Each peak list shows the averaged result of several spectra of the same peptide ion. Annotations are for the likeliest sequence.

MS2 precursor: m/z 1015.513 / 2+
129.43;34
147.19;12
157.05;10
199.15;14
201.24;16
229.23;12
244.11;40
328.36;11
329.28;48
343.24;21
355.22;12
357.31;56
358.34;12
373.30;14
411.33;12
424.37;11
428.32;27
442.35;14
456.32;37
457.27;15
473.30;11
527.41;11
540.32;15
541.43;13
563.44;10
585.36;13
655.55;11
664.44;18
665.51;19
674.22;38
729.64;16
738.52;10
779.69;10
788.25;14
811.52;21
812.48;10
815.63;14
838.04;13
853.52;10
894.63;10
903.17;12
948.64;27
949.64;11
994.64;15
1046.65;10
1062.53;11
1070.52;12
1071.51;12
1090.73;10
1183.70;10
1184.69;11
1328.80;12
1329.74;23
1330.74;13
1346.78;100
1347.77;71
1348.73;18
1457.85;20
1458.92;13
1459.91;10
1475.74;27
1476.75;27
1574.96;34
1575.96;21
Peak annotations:
147.19: y(1) +K
563.44: y(5)
664.44: y(6) +T
811.52: y(7) +F
948.64: y(8) +H
1346.78: y(12)
674.22: y(12)²⁺
1475.74: y(13) +E
738.52: y(13)²⁺
1574.96: y(14) +V
788.25: y(14)²⁺
244.11: b(3) +GAD
357.31: b(4) +I
456.32: b(5) +V
1328.80: y(12)-H2O
1329.74: y(12)-NH3
1457.85: y(13)-H2O
329.28: a(4)
428.32: a(5)
527.41: a(6)
358.34: b(4) iso1
457.27: b(5) iso1
812.48: y(7) iso1
949.64: y(8) iso1
1330.74: y(12)-NH3 iso1
1347.77: y(12) iso1
1458.92: y(13)-H2O iso1
1476.75: y(13) iso1
1575.96: y(14) iso1
Top hit: GADIVVEPSTLHFTSSNQK, firm
Elemental formula: C88H140N24O31
Calculated monoisotopic mass: 2029.0116 Da
Intensity explained: 62%
Backbone bonds with an ion: 10 of 18
Order not fixed by the main ion series: G1-D3, P8-L11, S15-Q18

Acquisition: Taxon: Zea mays. The technique used to fragment the peptides was HCD. Low-resolution MS/MS; allow 0.5 m/z on fragment masses.